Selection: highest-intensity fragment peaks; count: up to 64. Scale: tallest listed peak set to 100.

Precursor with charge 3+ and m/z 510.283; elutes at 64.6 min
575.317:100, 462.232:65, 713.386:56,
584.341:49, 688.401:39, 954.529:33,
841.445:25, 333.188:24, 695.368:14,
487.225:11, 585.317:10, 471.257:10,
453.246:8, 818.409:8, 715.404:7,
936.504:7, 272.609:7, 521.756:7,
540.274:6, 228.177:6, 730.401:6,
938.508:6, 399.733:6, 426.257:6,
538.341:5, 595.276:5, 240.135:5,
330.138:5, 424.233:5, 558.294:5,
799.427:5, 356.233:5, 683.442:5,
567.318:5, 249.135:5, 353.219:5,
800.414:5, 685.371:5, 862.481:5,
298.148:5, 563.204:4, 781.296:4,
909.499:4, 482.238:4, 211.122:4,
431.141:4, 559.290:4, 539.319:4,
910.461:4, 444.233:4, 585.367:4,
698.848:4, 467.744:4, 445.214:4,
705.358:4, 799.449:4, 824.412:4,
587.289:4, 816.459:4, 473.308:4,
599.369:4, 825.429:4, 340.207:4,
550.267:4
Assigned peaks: y3 = 333.188, y4 = 462.232, y5 = 575.317, y6 = 688.401, y7 = 816.459, b3 = 356.233, b4 = 471.257, b5 = 584.341, b6 = 713.386, b7 = 841.445, b8 = 954.529, y5-NH3 = 558.294, y7-NH3 = 799.427, y7-H2O++ = 399.733, b4-H2O = 453.246, b5-NH3 = 567.318, b6-H2O = 695.368, b7-NH3 = 824.412
Proposed peptide: KVQDLEQLIESAR
P(correct): 0.99
Lower-ranked matches: n/a
Explained intensity: 66%
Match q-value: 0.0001
Organism: Homo sapiens

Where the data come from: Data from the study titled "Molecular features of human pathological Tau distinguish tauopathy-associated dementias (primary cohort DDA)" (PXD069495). The sample was prepared from Homo sapiens. Experimental condition: material: cerebral cortex; clinical group: chronic traumatic encephalopathy; extract: sarkosyl-insoluble fraction. Enzyme used for proteolysis: trypsin. The spectra were recorded on timsTOF Pro.